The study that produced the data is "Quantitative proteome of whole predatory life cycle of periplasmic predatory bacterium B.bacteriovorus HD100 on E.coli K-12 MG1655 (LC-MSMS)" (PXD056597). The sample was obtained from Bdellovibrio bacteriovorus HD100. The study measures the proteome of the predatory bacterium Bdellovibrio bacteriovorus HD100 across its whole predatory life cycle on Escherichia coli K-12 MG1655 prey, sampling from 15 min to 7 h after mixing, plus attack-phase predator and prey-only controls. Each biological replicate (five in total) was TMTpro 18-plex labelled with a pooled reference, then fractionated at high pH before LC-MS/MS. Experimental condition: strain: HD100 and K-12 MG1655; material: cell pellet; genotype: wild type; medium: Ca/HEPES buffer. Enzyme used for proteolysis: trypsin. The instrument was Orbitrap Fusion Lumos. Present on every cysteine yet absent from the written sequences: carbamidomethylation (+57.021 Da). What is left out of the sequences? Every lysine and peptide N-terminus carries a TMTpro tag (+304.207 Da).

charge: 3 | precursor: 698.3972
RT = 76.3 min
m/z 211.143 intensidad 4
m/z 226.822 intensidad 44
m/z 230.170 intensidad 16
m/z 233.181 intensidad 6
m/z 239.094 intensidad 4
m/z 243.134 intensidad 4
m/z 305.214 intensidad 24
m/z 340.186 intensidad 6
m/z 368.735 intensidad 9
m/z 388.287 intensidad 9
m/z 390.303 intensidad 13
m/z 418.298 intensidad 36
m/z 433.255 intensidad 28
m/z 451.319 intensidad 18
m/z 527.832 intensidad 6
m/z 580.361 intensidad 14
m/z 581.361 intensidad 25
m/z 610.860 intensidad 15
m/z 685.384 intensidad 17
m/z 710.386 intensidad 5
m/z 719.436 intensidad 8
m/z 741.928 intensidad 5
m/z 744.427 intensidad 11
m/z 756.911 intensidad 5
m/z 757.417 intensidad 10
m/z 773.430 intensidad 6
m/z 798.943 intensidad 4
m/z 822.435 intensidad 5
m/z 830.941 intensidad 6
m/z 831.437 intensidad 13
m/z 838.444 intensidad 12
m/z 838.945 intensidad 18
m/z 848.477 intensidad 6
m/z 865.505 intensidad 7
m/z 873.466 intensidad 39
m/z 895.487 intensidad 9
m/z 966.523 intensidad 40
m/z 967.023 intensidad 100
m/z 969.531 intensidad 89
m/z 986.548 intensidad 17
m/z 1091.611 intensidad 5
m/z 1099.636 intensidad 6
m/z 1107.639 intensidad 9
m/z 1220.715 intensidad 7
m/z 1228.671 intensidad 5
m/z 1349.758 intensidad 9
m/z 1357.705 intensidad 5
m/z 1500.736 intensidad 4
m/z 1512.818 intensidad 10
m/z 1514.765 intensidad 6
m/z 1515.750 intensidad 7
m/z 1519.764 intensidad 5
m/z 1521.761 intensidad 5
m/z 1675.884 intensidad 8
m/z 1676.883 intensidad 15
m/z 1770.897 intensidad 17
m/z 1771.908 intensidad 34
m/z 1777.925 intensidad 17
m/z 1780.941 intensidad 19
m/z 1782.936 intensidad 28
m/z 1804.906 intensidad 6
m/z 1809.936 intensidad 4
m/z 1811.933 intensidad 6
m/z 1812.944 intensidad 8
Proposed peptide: LYYELLEEREK
Assignment confidence: 99%
Alternative assignments: none
Mods: only the fixed ones; Calculated mass: 2092.1702 Da; Error: -0.2 ppm; Matched intensity: 40%; Protein match: oxoglutarate dehydrogenase (succinyl-transferring) (sucA, Q6MJP2); Residues: 790-800; Taxon: Bdellovibrio bacteriovorus; Precursor neutral mass: 2092.170 Da; Residues the ladder does not order: none
Marked peaks: 873.466: b(4), 418.298: b(1), 433.255: y(4)++, 581.361: b(2), 305.214: cleaved tag, 451.319: y(1), 838.945: y(10)++ isotope, 986.548: b(5), 610.860: y(7)++, 1676.883: y(10) isotope, 580.361: y(2), 390.303: a(1), 838.444: y(10)++, 744.427: b(3), 1512.818: y(9), 757.417: b(9)++, 368.735: y(3)++, 1349.758: y(8), 1107.639: y(6), 719.436: y(3)-NH3, 1675.884: y(10), 1220.715: y(7), 865.505: y(4), 848.477: y(4)-NH3, 1099.636: b(6), 756.911: y(9)++, 1228.671: b(7)